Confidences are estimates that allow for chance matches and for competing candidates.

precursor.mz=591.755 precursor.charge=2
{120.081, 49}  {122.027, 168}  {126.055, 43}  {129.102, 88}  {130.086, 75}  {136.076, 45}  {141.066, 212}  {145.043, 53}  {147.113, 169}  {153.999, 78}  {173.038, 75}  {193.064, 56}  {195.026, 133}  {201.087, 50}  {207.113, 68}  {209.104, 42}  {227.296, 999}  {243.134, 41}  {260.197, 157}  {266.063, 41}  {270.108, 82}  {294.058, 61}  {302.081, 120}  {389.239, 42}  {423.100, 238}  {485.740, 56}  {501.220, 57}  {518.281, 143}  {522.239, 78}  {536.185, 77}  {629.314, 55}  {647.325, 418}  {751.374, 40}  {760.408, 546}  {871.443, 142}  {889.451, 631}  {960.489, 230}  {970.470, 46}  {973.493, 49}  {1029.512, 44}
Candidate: C[Cysteinyl]AELEEELK
Certainty: strong
Chemical formula: C47H79N11O20S2
Monoisotopic mass: 1181.4944 Da
Share of listed intensity explained: 59%
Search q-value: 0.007
Protein: Tropomyosin alpha-1 chain (TPM1, P09493)
Protein's organism: Homo sapiens
Order not fixed by the main ion series: none
Marked peaks:
y1-18: 129.102
y1-17: 130.086
y1: 147.113
a1: 195.026
AE internal: 201.087
EL internal: 243.134
y2: 260.197
a2: 266.063
b2: 294.058
y3: 389.239
b3: 423.100
ELEE internal: 501.220
y4: 518.281
b4: 536.185
y5-18: 629.314
y5: 647.325
y6: 760.408
y7-18: 871.443
y7: 889.451
y8: 960.489

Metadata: Species sampled: Homo sapiens. Carotid endarterectomy specimens from symptomatic and asymptomatic patients were dissected into the maximally diseased plaque zone and adjacent marginal zones. Extracellular vesicles were isolated from each region and profiled by label-free proteomics alongside a subset of intact tissues. The aim is to see how the plaque vesicle proteome differs by symptom status and tissue region. Protease used: trypsin. The measurements used Orbitrap Exploris 480 as the mass spectrometer and HCD for fragmentation.